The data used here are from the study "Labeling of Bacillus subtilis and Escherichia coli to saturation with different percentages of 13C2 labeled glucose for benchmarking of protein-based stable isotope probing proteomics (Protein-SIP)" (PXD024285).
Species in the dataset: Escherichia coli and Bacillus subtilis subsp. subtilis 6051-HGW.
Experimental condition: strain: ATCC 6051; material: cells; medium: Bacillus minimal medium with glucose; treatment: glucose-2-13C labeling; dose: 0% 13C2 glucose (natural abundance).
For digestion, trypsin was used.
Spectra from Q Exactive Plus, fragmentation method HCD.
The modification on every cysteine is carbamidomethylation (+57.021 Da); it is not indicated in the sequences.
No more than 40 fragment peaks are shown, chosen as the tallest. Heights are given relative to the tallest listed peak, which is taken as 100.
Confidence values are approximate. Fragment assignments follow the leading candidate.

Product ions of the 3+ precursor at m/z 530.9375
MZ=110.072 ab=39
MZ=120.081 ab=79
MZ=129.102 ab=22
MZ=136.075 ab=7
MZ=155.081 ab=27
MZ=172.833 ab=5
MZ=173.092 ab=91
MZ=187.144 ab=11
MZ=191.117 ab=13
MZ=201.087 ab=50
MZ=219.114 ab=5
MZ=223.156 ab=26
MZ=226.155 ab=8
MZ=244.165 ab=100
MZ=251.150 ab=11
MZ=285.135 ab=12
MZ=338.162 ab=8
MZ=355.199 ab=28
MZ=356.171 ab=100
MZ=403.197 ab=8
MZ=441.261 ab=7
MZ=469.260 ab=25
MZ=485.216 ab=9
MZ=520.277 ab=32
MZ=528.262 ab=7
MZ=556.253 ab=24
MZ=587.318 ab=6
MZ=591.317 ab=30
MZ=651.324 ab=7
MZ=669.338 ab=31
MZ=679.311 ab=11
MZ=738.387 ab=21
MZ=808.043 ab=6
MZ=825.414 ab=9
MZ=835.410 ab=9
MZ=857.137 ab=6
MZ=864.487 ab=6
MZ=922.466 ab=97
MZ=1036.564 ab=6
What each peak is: 244.165 is y2 +PK, 520.277 is y4 +FE, 591.317 is y5 +A, 738.387 is y6 +F, 825.414 is y7 +S, 922.466 is y8 +P, 201.087 is b2 +AE, 556.253 is b5 +AFH, 669.338 is b6 +I, 129.102 is y1-H2O, 226.155 is y2-H2O, 355.199 is y3-H2O, 651.324 is b6-H2O, 835.410 is b8-H2O, 173.092 is a2, 191.117 is int(AF-CO), 219.114 is int(AF), 223.156 is int(HI-CO), 251.150 is int(HI), 285.135 is int(FH), 356.171 is int(AFH), 403.197 is int(PSFA), 485.216 is int(EAFH), 679.311 is int(PSFAFE), 110.072 is immonium H, 120.081 is immonium F
Candidates:
* AEAFHIPSFAFEPK, confident, 99%
Chemical formula: C77H107N17O20 | Error: +1.8 ppm | Intensity explained: 87% | Bond coverage: 8 of 13 | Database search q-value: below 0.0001 | Protein's organism: Bacillus subtilis | Precursor neutral mass: 1589.791 Da | Stretches of unproven order: A1-E2, A3-H5, F11-E12, P13-K14